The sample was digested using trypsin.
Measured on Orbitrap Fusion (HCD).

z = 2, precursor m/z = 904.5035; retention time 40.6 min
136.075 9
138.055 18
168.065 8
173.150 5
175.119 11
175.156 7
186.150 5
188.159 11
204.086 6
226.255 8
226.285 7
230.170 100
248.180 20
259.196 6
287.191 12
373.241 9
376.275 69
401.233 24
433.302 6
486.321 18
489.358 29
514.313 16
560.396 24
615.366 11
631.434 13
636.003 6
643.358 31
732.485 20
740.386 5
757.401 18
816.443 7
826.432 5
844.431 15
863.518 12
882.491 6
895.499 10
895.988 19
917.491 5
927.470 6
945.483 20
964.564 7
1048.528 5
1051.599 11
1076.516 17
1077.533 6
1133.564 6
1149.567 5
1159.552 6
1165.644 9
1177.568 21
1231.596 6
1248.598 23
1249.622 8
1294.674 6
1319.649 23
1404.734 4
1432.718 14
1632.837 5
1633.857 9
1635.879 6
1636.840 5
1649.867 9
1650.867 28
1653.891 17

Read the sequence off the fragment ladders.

Precursor record: m/z 904.5035 | charge 2+ | neutral mass 1806.992 Da.

Take water plus a proton (19.018) as the start and read the y series from the C-terminus:
y1 376.275: +357.257 = K(+229.16)
y2 489.358: +113.083 = L/I
y3 560.396: +71.038 = A
y4 631.434: +71.038 = A
y5 732.485: +101.051 = T
y6 863.518: +131.033 = M
y7 964.564: +101.046 = T
y8 1051.599: +87.035 = S
y9 1165.644: +114.045 = N
y10 1294.674: +129.030 = E
Gap from the last y ion to MH+: 513.33 = perhaps Q + R, after taking off the terminal +229.16 (order unknown)

b series, N-terminal end first, starting from the mass of a proton (1.007):
b1 287.191: +286.184 = G with the terminal +229.16
b2 401.233: +114.042 = N
b3 514.313: +113.080 = L/I
b4 643.358: +129.045 = E
b5 757.401: +114.043 = N
b6 844.431: +87.030 = S
b7 945.483: +101.052 = T
b8 1076.516: +131.033 = M
b9 1177.568: +101.052 = T
b10 1248.598: +71.030 = A
b11 1319.649: +71.051 = A
b12 1432.718: +113.069 = L/I
Remainder from the last b ion to MH+ minus water: 357.27 = K(+229.16)

The matching peptide is [TMT6plex]-GNLENSTMTAAIK[TMT6plex]; 1806.992 Da is its calculated mass. Caveat: nothing in these steps tells L from I.

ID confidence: 99%
Peak identities:
mz,ion
230.170,whole tag
376.275,y1
643.358,b4
489.358,y2
560.396,y3
401.233,b2
1248.598,b10
1319.649,b11
1177.568,b9
732.485,y5
945.483,b7
895.988,p-NH3++
757.401,b5
486.321,a3
1076.516,b8
514.313,b3
844.431,b6
1432.718,b12
631.434,y4
287.191,b1
863.518,y6
615.366,a4
1051.599,y8
895.499,p-H2O++
1165.644,y9
373.241,a2
964.564,y7
816.443,a6
1294.674,y10
1159.552,b9-H2O
927.470,b7-H2O
1231.596,b10-NH3
259.196,a1
740.386,b5-NH3
1149.567,a9
917.491,a7
1048.528,a8
826.432,b6-H2O
1404.734,a12